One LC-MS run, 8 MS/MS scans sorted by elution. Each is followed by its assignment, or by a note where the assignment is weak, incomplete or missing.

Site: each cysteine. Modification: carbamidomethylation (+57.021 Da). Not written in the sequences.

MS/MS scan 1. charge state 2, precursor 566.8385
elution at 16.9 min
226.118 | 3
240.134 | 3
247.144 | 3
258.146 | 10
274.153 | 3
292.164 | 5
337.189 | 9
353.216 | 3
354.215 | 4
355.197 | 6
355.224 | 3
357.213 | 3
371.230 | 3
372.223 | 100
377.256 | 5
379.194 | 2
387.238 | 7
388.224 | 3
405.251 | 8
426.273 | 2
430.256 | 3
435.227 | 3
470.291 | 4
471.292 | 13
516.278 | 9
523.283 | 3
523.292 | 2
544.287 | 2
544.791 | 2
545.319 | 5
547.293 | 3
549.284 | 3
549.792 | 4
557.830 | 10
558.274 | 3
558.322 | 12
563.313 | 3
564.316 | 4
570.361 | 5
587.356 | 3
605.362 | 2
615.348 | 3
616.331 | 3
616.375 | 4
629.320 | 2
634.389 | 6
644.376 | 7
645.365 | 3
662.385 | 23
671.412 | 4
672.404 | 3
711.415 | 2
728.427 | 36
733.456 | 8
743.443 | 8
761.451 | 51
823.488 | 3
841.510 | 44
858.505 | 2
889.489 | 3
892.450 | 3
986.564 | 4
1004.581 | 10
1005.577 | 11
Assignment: KYLGTVVPQK 75% or KYIGTVVPQK 25%
Peak labels under the best match:
226.118 | 3 [internal-PQ]
240.134 | 3 [unassigned]
247.144 | 3 [unassigned]
258.146 | 10 [y2-NH3]
274.153 | 3 [b2-H2O]
292.164 | 5 [b2]
337.189 | 9 [unassigned]
353.216 | 3 [unassigned]
354.215 | 4 [y3-H2O]
355.197 | 6 [y3-NH3]
355.224 | 3 [unassigned]
357.213 | 3 [internal-GTVV]
371.230 | 3 [internal-LGTV]
372.223 | 100 [y3]
377.256 | 5 [a3]
379.194 | 2 [unassigned]
387.238 | 7 [b3-H2O]
388.224 | 3 [b3-NH3]
405.251 | 8 [b3]
426.273 | 2 [unassigned]
430.256 | 3 [unassigned]
435.227 | 3 [unassigned]
470.291 | 4 [unassigned]
471.292 | 13 [y4]
516.278 | 9 [unassigned]
523.283 | 3 [unassigned]
523.292 | 2 [unassigned]
544.287 | 2 [unassigned]
544.791 | 2 [unassigned]
545.319 | 5 [unassigned]
547.293 | 3 [unassigned]
549.284 | 3 [unassigned]
549.792 | 4 [unassigned]
557.830 | 10 [precursor-H2O++]
558.274 | 3 [unassigned]
558.322 | 12 [precursor-NH3++]
563.313 | 3 [b5]
564.316 | 4 [unassigned]
570.361 | 5 [y5]
587.356 | 3 [unassigned]
605.362 | 2 [unassigned]
615.348 | 3 [unassigned]
616.331 | 3 [unassigned]
616.375 | 4 [unassigned]
629.320 | 2 [unassigned]
634.389 | 6 [a6]
644.376 | 7 [b6-H2O]
645.365 | 3 [b6-NH3]
662.385 | 23 [b6]
671.412 | 4 [y6]
672.404 | 3 [unassigned]
711.415 | 2 [unassigned]
728.427 | 36 [y7]
733.456 | 8 [a7]
743.443 | 8 [b7-H2O]
761.451 | 51 [b7]
823.488 | 3 [unassigned]
841.510 | 44 [y8]
858.505 | 2 [b8]
889.489 | 3 [unassigned]
892.450 | 3 [unassigned]
986.564 | 4 [b9]
1004.581 | 10 [y9]
1005.577 | 11 [y9 isotope]

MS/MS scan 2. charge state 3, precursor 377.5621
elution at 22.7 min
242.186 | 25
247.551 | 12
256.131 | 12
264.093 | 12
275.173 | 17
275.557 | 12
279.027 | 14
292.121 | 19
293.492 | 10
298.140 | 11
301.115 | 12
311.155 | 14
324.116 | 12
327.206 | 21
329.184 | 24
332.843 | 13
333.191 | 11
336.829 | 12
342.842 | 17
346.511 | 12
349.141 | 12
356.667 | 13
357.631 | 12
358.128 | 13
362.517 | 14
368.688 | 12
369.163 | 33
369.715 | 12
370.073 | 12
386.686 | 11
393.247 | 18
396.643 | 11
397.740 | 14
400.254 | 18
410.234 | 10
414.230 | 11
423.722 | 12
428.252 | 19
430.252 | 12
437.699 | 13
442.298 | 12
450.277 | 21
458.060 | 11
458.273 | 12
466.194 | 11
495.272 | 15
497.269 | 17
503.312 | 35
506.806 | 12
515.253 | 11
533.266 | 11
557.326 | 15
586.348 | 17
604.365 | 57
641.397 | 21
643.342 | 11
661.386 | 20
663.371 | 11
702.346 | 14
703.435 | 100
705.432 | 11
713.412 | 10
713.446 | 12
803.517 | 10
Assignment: TLNVVTDLKK 90%
Mods: none
Molecular formula: C50H91N13O16
Calculated mass: 1129.6707 Da
Precursor mass error: -5.5 ppm
Share of listed intensity explained: 30%
Peak labels:
242.186 | 25 [unassigned]
247.551 | 12 [unassigned]
256.131 | 12 [unassigned]
264.093 | 12 [unassigned]
275.173 | 17 [unassigned]
275.557 | 12 [unassigned]
279.027 | 14 [unassigned]
292.121 | 19 [unassigned]
293.492 | 10 [unassigned]
298.140 | 11 [unassigned]
301.115 | 12 [unassigned]
311.155 | 14 [unassigned]
324.116 | 12 [unassigned]
327.206 | 21 [unassigned]
329.184 | 24 [b3]
332.843 | 13 [unassigned]
333.191 | 11 [unassigned]
336.829 | 12 [unassigned]
342.842 | 17 [unassigned]
346.511 | 12 [unassigned]
349.141 | 12 [unassigned]
356.667 | 13 [unassigned]
357.631 | 12 [unassigned]
358.128 | 13 [unassigned]
362.517 | 14 [unassigned]
368.688 | 12 [unassigned]
369.163 | 33 [unassigned]
369.715 | 12 [unassigned]
370.073 | 12 [unassigned]
386.686 | 11 [unassigned]
393.247 | 18 [y7-NH3++]
396.643 | 11 [unassigned]
397.740 | 14 [unassigned]
400.254 | 18 [a4]
410.234 | 10 [b4-H2O]
414.230 | 11 [unassigned]
423.722 | 12 [unassigned]
428.252 | 19 [b4]
430.252 | 12 [unassigned]
437.699 | 13 [unassigned]
442.298 | 12 [unassigned]
450.277 | 21 [unassigned]
458.060 | 11 [unassigned]
458.273 | 12 [unassigned]
466.194 | 11 [unassigned]
495.272 | 15 [unassigned]
497.269 | 17 [unassigned]
503.312 | 35 [y4]
506.806 | 12 [y9-NH3++]
515.253 | 11 [unassigned]
533.266 | 11 [unassigned]
557.326 | 15 [unassigned]
586.348 | 17 [y5-H2O]
604.365 | 57 [y5]
641.397 | 21 [unassigned]
643.342 | 11 [unassigned]
661.386 | 20 [unassigned]
663.371 | 11 [unassigned]
702.346 | 14 [unassigned]
703.435 | 100 [y6]
705.432 | 11 [unassigned]
713.412 | 10 [unassigned]
713.446 | 12 [unassigned]
803.517 | 10 [unassigned]

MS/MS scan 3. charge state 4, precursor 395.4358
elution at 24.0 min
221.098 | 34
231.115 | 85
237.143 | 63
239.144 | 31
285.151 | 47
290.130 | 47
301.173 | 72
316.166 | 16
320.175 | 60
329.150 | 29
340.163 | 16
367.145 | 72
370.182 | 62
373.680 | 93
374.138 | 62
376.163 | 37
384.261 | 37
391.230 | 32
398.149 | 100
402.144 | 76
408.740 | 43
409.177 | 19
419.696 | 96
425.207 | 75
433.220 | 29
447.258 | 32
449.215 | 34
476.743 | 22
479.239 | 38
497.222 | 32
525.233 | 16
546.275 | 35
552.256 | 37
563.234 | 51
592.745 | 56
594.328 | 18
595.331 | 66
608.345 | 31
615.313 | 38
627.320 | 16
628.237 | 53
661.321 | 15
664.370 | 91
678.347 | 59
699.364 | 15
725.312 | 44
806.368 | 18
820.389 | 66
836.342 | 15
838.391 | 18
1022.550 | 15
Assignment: MVHEMIDEFGKDK 90%
Mods: none
Molecular formula: C68H107N17O22S2
Calculated mass: 1577.7218 Da
Precursor mass error: -4.9 ppm
Share of listed intensity explained: 15%
Peak labels:
221.098 | 34 [unassigned]
231.115 | 85 [b2]
237.143 | 63 [unassigned]
239.144 | 31 [unassigned]
285.151 | 47 [unassigned]
290.130 | 47 [unassigned]
301.173 | 72 [unassigned]
316.166 | 16 [unassigned]
320.175 | 60 [unassigned]
329.150 | 29 [unassigned]
340.163 | 16 [unassigned]
367.145 | 72 [unassigned]
370.182 | 62 [unassigned]
373.680 | 93 [unassigned]
374.138 | 62 [unassigned]
376.163 | 37 [unassigned]
384.261 | 37 [unassigned]
391.230 | 32 [unassigned]
398.149 | 100 [unassigned]
402.144 | 76 [unassigned]
408.740 | 43 [unassigned]
409.177 | 19 [unassigned]
419.696 | 96 [y7++]
425.207 | 75 [unassigned]
433.220 | 29 [unassigned]
447.258 | 32 [y4]
449.215 | 34 [unassigned]
476.743 | 22 [unassigned]
479.239 | 38 [unassigned]
497.222 | 32 [b4]
525.233 | 16 [unassigned]
546.275 | 35 [unassigned]
552.256 | 37 [unassigned]
563.234 | 51 [unassigned]
592.745 | 56 [unassigned]
594.328 | 18 [y5]
595.331 | 66 [unassigned]
608.345 | 31 [unassigned]
615.313 | 38 [unassigned]
627.320 | 16 [unassigned]
628.237 | 53 [unassigned]
661.321 | 15 [unassigned]
664.370 | 91 [unassigned]
678.347 | 59 [unassigned]
699.364 | 15 [unassigned]
725.312 | 44 [unassigned]
806.368 | 18 [unassigned]
820.389 | 66 [y7-H2O]
836.342 | 15 [unassigned]
838.391 | 18 [y7]
1022.550 | 15 [unassigned]

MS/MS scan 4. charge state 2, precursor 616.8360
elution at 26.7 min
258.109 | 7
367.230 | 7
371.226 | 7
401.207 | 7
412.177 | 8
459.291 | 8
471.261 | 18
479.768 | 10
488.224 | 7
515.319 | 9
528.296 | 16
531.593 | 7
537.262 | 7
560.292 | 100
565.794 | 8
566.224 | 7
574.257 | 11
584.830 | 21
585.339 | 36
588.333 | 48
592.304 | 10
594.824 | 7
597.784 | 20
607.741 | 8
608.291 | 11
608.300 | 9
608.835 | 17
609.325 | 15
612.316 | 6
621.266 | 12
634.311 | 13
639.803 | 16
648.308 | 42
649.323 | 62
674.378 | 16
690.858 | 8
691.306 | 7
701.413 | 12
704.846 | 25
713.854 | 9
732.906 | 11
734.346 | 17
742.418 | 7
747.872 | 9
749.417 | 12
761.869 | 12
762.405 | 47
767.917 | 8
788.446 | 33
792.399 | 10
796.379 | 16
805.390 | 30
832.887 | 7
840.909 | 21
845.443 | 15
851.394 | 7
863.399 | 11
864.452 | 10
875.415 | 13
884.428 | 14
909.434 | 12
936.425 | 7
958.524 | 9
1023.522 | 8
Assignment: IPIM[Oxidation]IGGATTSR 90%
Mods: oxidation on M4
Molecular formula: C52H93N15O17S
Calculated mass: 1231.6595 Da
Precursor mass error: -1.6 ppm
Share of listed intensity explained: 28%
Peak labels:
258.109 | 7 [unassigned]
367.230 | 7 [unassigned]
371.226 | 7 [unassigned]
401.207 | 7 [unassigned]
412.177 | 8 [unassigned]
459.291 | 8 [unassigned]
471.261 | 18 [b4]
479.768 | 10 [unassigned]
488.224 | 7 [unassigned]
515.319 | 9 [unassigned]
528.296 | 16 [y11-CH4SO++]
531.593 | 7 [unassigned]
537.262 | 7 [unassigned]
560.292 | 100 [y11++]
565.794 | 8 [unassigned]
566.224 | 7 [unassigned]
574.257 | 11 [unassigned]
584.830 | 21 [unassigned]
585.339 | 36 [unassigned]
588.333 | 48 [unassigned]
592.304 | 10 [y6]
594.824 | 7 [unassigned]
597.784 | 20 [unassigned]
607.741 | 8 [unassigned]
608.291 | 11 [unassigned]
608.300 | 9 [unassigned]
608.835 | 17 [unassigned]
609.325 | 15 [unassigned]
612.316 | 6 [unassigned]
621.266 | 12 [unassigned]
634.311 | 13 [unassigned]
639.803 | 16 [unassigned]
648.308 | 42 [unassigned]
649.323 | 62 [y7]
674.378 | 16 [unassigned]
690.858 | 8 [unassigned]
691.306 | 7 [unassigned]
701.413 | 12 [unassigned]
704.846 | 25 [unassigned]
713.854 | 9 [unassigned]
732.906 | 11 [unassigned]
734.346 | 17 [unassigned]
742.418 | 7 [unassigned]
747.872 | 9 [unassigned]
749.417 | 12 [unassigned]
761.869 | 12 [unassigned]
762.405 | 47 [y8]
767.917 | 8 [unassigned]
788.446 | 33 [unassigned]
792.399 | 10 [unassigned]
796.379 | 16 [unassigned]
805.390 | 30 [unassigned]
832.887 | 7 [unassigned]
840.909 | 21 [unassigned]
845.443 | 15 [y9-CH4SO]
851.394 | 7 [unassigned]
863.399 | 11 [unassigned]
864.452 | 10 [unassigned]
875.415 | 13 [unassigned]
884.428 | 14 [unassigned]
909.434 | 12 [y9]
936.425 | 7 [unassigned]
958.524 | 9 [y10-CH4SO]
1023.522 | 8 [unassigned]

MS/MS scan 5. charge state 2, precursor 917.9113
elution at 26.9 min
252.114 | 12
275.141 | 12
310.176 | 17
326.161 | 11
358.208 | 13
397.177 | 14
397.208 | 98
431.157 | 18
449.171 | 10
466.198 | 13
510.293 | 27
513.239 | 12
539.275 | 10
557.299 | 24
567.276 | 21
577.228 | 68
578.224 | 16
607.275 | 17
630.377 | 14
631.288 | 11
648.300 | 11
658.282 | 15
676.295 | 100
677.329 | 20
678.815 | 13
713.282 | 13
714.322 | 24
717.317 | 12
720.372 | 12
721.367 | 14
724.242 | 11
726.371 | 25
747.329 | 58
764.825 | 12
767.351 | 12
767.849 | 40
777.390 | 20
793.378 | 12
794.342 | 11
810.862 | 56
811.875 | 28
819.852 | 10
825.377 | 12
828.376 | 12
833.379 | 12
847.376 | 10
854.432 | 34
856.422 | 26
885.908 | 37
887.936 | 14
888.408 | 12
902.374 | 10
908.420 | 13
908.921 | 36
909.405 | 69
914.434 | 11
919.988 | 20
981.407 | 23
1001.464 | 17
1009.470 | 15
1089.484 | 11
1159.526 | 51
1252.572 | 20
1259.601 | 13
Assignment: DVSM[Oxidation]QVASM[Oxidation]GADTLSYK 99%
Mods: oxidation on M4 and oxidation on M9
Molecular formula: C75H123N19O30S2
Calculated mass: 1833.8125 Da
Precursor mass error: -2.4 ppm
Share of listed intensity explained: 52%
Peak labels:
252.114 | 12 [unassigned]
275.141 | 12 [unassigned]
310.176 | 17 [y2]
326.161 | 11 [unassigned]
358.208 | 13 [unassigned]
397.177 | 14 [unassigned]
397.208 | 98 [y3]
431.157 | 18 [b4-H2O]
449.171 | 10 [b4]
466.198 | 13 [unassigned]
510.293 | 27 [y4]
513.239 | 12 [unassigned]
539.275 | 10 [unassigned]
557.299 | 24 [unassigned]
567.276 | 21 [unassigned]
577.228 | 68 [b5]
578.224 | 16 [unassigned]
607.275 | 17 [unassigned]
630.377 | 14 [unassigned]
631.288 | 11 [unassigned]
648.300 | 11 [a6]
658.282 | 15 [b6-H2O]
676.295 | 100 [b6]
677.329 | 20 [unassigned]
678.815 | 13 [unassigned]
713.282 | 13 [unassigned]
714.322 | 24 [unassigned]
717.317 | 12 [unassigned]
720.372 | 12 [unassigned]
721.367 | 14 [unassigned]
724.242 | 11 [unassigned]
726.371 | 25 [y6]
747.329 | 58 [b7]
764.825 | 12 [unassigned]
767.351 | 12 [y14++]
767.849 | 40 [unassigned]
777.390 | 20 [unassigned]
793.378 | 12 [unassigned]
794.342 | 11 [unassigned]
810.862 | 56 [y15++]
811.875 | 28 [unassigned]
819.852 | 10 [unassigned]
825.377 | 12 [unassigned]
828.376 | 12 [unassigned]
833.379 | 12 [unassigned]
847.376 | 10 [unassigned]
854.432 | 34 [y8]
856.422 | 26 [unassigned]
885.908 | 37 [unassigned]
887.936 | 14 [unassigned]
888.408 | 12 [unassigned]
902.374 | 10 [unassigned]
908.420 | 13 [unassigned]
908.921 | 36 [precursor-H2O++]
909.405 | 69 [precursor-NH3++]
914.434 | 11 [unassigned]
919.988 | 20 [unassigned]
981.407 | 23 [b9]
1001.464 | 17 [y9]
1009.470 | 15 [unassigned]
1089.484 | 11 [unassigned]
1159.526 | 51 [y11]
1252.572 | 20 [unassigned]
1259.601 | 13 [unassigned]

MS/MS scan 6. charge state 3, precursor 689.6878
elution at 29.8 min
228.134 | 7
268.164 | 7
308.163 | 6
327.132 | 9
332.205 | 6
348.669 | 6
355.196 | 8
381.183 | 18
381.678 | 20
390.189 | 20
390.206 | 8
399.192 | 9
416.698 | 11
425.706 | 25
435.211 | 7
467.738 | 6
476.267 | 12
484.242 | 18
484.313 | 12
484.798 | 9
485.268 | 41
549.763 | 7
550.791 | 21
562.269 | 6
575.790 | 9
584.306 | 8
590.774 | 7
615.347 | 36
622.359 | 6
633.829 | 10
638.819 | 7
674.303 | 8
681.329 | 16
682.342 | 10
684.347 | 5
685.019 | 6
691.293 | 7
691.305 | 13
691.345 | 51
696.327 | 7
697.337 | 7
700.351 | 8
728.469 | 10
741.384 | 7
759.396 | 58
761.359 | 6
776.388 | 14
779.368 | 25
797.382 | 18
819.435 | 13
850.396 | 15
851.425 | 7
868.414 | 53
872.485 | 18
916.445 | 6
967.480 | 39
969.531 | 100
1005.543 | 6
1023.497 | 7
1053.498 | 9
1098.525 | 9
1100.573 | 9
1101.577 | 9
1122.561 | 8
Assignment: HLESAGTTAVMPLGSPIGSNK 90%
Mods: none
Molecular formula: C88H147N25O30S
Calculated mass: 2066.0466 Da
Precursor mass error: -2.4 ppm
Share of listed intensity explained: 60%
Peak labels:
228.134 | 7 [unassigned]
268.164 | 7 [internal-PLG]
308.163 | 6 [unassigned]
327.132 | 9 [unassigned]
332.205 | 6 [unassigned]
348.669 | 6 [b7++]
355.196 | 8 [internal-PLGS]
381.183 | 18 [unassigned]
381.678 | 20 [unassigned]
390.189 | 20 [b8-H2O++]
390.206 | 8 [unassigned]
399.192 | 9 [b8++]
416.698 | 11 [unassigned]
425.706 | 25 [b9-H2O++]
435.211 | 7 [unassigned]
467.738 | 6 [unassigned]
476.267 | 12 [y10-H2O++]
484.242 | 18 [b10++]
484.313 | 12 [unassigned]
484.798 | 9 [unassigned]
485.268 | 41 [y10++]
549.763 | 7 [b11++]
550.791 | 21 [y11++]
562.269 | 6 [unassigned]
575.790 | 9 [unassigned]
584.306 | 8 [unassigned]
590.774 | 7 [unassigned]
615.347 | 36 [y6]
622.359 | 6 [unassigned]
633.829 | 10 [unassigned]
638.819 | 7 [unassigned]
674.303 | 8 [unassigned]
681.329 | 16 [unassigned]
682.342 | 10 [unassigned]
684.347 | 5 [unassigned]
685.019 | 6 [unassigned]
691.293 | 7 [unassigned]
691.305 | 13 [unassigned]
691.345 | 51 [unassigned]
696.327 | 7 [b7]
697.337 | 7 [unassigned]
700.351 | 8 [unassigned]
728.469 | 10 [unassigned]
741.384 | 7 [y8-H2O]
759.396 | 58 [y8]
761.359 | 6 [unassigned]
776.388 | 14 [unassigned]
779.368 | 25 [b8-H2O]
797.382 | 18 [b8]
819.435 | 13 [unassigned]
850.396 | 15 [b9-H2O]
851.425 | 7 [b18-H2O++]
868.414 | 53 [b9]
872.485 | 18 [y9]
916.445 | 6 [unassigned]
967.480 | 39 [b10]
969.531 | 100 [y10]
1005.543 | 6 [unassigned]
1023.497 | 7 [unassigned]
1053.498 | 9 [unassigned]
1098.525 | 9 [b11]
1100.573 | 9 [y11]
1101.577 | 9 [y11 isotope]
1122.561 | 8 [unassigned]

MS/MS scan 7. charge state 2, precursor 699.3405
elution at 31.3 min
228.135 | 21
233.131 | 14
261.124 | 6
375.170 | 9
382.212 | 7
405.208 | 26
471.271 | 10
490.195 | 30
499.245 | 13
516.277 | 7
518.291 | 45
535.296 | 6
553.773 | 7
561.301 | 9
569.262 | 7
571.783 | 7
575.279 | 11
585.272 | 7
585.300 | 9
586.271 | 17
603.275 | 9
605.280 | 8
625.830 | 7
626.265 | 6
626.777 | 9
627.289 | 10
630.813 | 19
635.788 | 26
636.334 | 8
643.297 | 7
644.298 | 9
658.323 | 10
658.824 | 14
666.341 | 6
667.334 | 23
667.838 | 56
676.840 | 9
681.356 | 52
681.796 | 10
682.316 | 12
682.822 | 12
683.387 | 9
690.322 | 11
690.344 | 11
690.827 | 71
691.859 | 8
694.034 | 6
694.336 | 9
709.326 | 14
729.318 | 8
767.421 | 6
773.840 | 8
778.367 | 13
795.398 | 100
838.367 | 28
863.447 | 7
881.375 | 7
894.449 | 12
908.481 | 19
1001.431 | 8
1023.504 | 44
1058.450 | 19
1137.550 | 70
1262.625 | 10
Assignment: M[Oxidation]LNDLNYLETR 99%
Mods: oxidation on M1
Molecular formula: C59H96N16O21S
Calculated mass: 1396.6657 Da
Precursor mass error: +0.6 ppm
Share of listed intensity explained: 52%
Peak labels:
228.135 | 21 [internal-LN]
233.131 | 14 [a2]
261.124 | 6 [b2]
375.170 | 9 [b3]
382.212 | 7 [unassigned]
405.208 | 26 [y3]
471.271 | 10 [unassigned]
490.195 | 30 [b4]
499.245 | 13 [unassigned]
516.277 | 7 [unassigned]
518.291 | 45 [y4]
535.296 | 6 [unassigned]
553.773 | 7 [unassigned]
561.301 | 9 [unassigned]
569.262 | 7 [unassigned]
571.783 | 7 [unassigned]
575.279 | 11 [unassigned]
585.272 | 7 [b5-H2O]
585.300 | 9 [unassigned]
586.271 | 17 [unassigned]
603.275 | 9 [b5]
605.280 | 8 [unassigned]
625.830 | 7 [y10++]
626.265 | 6 [unassigned]
626.777 | 9 [unassigned]
627.289 | 10 [unassigned]
630.813 | 19 [unassigned]
635.788 | 26 [unassigned]
636.334 | 8 [unassigned]
643.297 | 7 [unassigned]
644.298 | 9 [unassigned]
658.323 | 10 [unassigned]
658.824 | 14 [unassigned]
666.341 | 6 [unassigned]
667.334 | 23 [precursor-CH4SO++]
667.838 | 56 [unassigned]
676.840 | 9 [unassigned]
681.356 | 52 [y5]
681.796 | 10 [unassigned]
682.316 | 12 [unassigned]
682.822 | 12 [unassigned]
683.387 | 9 [unassigned]
690.322 | 11 [unassigned]
690.344 | 11 [unassigned]
690.827 | 71 [precursor-NH3++]
691.859 | 8 [unassigned]
694.034 | 6 [unassigned]
694.336 | 9 [unassigned]
709.326 | 14 [unassigned]
729.318 | 8 [unassigned]
767.421 | 6 [unassigned]
773.840 | 8 [unassigned]
778.367 | 13 [y6-NH3]
795.398 | 100 [y6]
838.367 | 28 [unassigned]
863.447 | 7 [unassigned]
881.375 | 7 [unassigned]
894.449 | 12 [unassigned]
908.481 | 19 [y7]
1001.431 | 8 [unassigned]
1023.504 | 44 [y8]
1058.450 | 19 [unassigned]
1137.550 | 70 [y9]
1262.625 | 10 [unassigned]

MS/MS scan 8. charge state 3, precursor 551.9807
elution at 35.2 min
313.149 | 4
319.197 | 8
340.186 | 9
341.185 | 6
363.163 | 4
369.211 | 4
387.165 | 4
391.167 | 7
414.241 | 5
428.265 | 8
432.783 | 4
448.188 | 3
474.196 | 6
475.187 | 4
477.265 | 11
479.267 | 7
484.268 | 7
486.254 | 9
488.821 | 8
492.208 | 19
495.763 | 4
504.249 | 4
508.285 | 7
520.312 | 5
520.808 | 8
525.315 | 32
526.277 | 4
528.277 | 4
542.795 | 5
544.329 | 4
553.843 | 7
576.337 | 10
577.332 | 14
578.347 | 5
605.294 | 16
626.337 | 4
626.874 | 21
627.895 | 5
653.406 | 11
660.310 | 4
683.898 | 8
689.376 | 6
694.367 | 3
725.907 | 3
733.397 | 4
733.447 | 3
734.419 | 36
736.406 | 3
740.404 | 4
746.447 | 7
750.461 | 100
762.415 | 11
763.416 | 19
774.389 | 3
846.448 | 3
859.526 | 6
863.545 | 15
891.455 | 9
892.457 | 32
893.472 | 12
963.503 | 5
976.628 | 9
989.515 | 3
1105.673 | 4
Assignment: SVTNFEILPKPPVGR 99%
Mods: none
Molecular formula: C76H124N20O21
Calculated mass: 1652.9250 Da
Precursor mass error: -2.9 ppm
Share of listed intensity explained: 46%
Peak labels:
313.149 | 4 [unassigned]
319.197 | 8 [unassigned]
340.186 | 9 [unassigned]
341.185 | 6 [unassigned]
363.163 | 4 [internal-TNF]
369.211 | 4 [unassigned]
387.165 | 4 [unassigned]
391.167 | 7 [unassigned]
414.241 | 5 [unassigned]
428.265 | 8 [y4]
432.783 | 4 [unassigned]
448.188 | 3 [unassigned]
474.196 | 6 [unassigned]
475.187 | 4 [unassigned]
477.265 | 11 [unassigned]
479.267 | 7 [unassigned]
484.268 | 7 [unassigned]
486.254 | 9 [unassigned]
488.821 | 8 [y9++]
492.208 | 19 [internal-TNFE]
495.763 | 4 [unassigned]
504.249 | 4 [unassigned]
508.285 | 7 [y5-NH3]
520.312 | 5 [unassigned]
520.808 | 8 [unassigned]
525.315 | 32 [y5]
526.277 | 4 [unassigned]
528.277 | 4 [unassigned]
542.795 | 5 [unassigned]
544.329 | 4 [y10-H2O++]
553.843 | 7 [unassigned]
576.337 | 10 [unassigned]
577.332 | 14 [unassigned]
578.347 | 5 [unassigned]
605.294 | 16 [unassigned]
626.337 | 4 [unassigned]
626.874 | 21 [y11++]
627.895 | 5 [unassigned]
653.406 | 11 [y6]
660.310 | 4 [unassigned]
683.898 | 8 [y12++]
689.376 | 6 [unassigned]
694.367 | 3 [unassigned]
725.907 | 3 [y13-NH3++]
733.397 | 4 [unassigned]
733.447 | 3 [unassigned]
734.419 | 36 [y13++]
736.406 | 3 [unassigned]
740.404 | 4 [unassigned]
746.447 | 7 [unassigned]
750.461 | 100 [y7]
762.415 | 11 [unassigned]
763.416 | 19 [unassigned]
774.389 | 3 [unassigned]
846.448 | 3 [unassigned]
859.526 | 6 [unassigned]
863.545 | 15 [y8]
891.455 | 9 [unassigned]
892.457 | 32 [unassigned]
893.472 | 12 [unassigned]
963.503 | 5 [unassigned]
976.628 | 9 [y9]
989.515 | 3 [unassigned]
1105.673 | 4 [y10]

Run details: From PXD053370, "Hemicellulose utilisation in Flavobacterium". The sample is from Flavobacterium sp. F52. Experimental condition: material: whole cells; medium: minimal A medium with glucose. Digestion protease: trypsin. Acquisition instrument: Orbitrap Fusion.